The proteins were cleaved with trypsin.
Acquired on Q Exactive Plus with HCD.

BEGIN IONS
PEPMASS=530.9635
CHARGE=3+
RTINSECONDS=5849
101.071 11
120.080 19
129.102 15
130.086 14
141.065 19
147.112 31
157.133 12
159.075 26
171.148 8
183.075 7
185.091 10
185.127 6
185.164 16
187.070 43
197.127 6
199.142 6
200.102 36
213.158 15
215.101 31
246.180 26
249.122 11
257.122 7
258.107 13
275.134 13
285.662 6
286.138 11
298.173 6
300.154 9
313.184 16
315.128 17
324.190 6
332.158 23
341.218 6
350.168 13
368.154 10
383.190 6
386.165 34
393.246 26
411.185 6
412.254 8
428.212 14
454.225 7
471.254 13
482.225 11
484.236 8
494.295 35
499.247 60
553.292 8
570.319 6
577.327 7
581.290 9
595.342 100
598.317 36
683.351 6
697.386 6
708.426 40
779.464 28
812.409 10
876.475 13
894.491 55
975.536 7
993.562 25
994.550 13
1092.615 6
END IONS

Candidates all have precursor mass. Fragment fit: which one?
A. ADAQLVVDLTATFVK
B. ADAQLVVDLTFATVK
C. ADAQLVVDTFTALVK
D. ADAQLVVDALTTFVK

It is D, ADAQLVVDALTTFVK.

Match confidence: very high
Matched peaks: 101.071 Q immonium, 120.080 F immonium, 129.102 y1-18, 130.086 y1-17, 147.112 y1, 157.133 int(AL-28), 159.075 a2, 171.148 int(VV-28), 185.127 int(AL), 185.164 int(LV-28), 187.070 b2, 197.127 y3(2+), 199.142 int(VV), 200.102 int(AQ), 213.158 int(LV), 215.101 int(VD), 246.180 y2, 249.122 int(TF), 258.107 b3, 286.138 int(VDA), 298.173 y5(2+), 300.154 int(DAL), 313.184 int(AQL), 315.128 int(DAQ), 332.158 int(TTF-18), 341.218 int(QLV), 350.168 int(TTF), 368.154 b4-18, 386.165 b4, 393.246 y3, 412.254 int(AQLV), 428.212 int(DAQL), 471.254 a5, 482.225 b5-17, 494.295 y4, 499.247 b5, 570.319 a6, 577.327 y5-18, 581.290 b6-17, 595.342 y5, 598.317 b6, 697.386 b7, 708.426 y6, 779.464 y7, 812.409 b8, 876.475 y8-18, 894.491 y8, 975.536 y9-18, 993.562 y9, 1092.615 y10